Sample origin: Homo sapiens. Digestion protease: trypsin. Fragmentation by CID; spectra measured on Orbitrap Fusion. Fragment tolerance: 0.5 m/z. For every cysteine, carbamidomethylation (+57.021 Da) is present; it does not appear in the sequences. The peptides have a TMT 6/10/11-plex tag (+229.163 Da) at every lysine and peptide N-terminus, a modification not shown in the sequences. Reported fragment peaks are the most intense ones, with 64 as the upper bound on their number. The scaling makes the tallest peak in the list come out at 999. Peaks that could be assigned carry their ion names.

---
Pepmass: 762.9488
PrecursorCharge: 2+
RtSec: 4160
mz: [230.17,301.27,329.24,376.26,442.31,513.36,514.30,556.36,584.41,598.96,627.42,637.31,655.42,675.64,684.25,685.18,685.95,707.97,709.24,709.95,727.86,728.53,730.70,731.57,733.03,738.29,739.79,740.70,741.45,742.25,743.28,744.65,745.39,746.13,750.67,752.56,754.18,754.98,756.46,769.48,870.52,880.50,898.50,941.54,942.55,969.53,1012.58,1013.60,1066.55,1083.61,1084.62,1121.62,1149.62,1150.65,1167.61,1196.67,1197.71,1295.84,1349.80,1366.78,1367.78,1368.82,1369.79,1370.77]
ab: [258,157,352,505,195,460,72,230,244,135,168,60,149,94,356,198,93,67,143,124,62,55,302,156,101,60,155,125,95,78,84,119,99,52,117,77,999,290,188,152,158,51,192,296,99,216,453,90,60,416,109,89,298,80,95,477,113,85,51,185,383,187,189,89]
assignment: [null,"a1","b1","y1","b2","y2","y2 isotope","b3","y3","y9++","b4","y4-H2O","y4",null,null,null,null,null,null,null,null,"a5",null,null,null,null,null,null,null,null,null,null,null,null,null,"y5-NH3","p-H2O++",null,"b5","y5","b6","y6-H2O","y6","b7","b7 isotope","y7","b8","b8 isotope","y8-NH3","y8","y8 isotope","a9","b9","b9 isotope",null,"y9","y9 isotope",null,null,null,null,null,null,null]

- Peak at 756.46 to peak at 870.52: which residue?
  Gap: 114.06 | Match: asparagine (N) | Residue mass: 114.04

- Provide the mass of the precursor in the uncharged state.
  By the relation M = (m/z − 1.00728) × 2, M is 1523.883 Da.

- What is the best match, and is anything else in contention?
  VINAENAAHK (99%)

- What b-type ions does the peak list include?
  b1, b2, b3, b4, b5, b6, b7, b8 and b9.

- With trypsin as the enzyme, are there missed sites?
  Zero.

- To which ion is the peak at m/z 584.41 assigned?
  The ion at m/z 584.41 is y3, corresponding to the last 3 residues (AHK), charge 1+.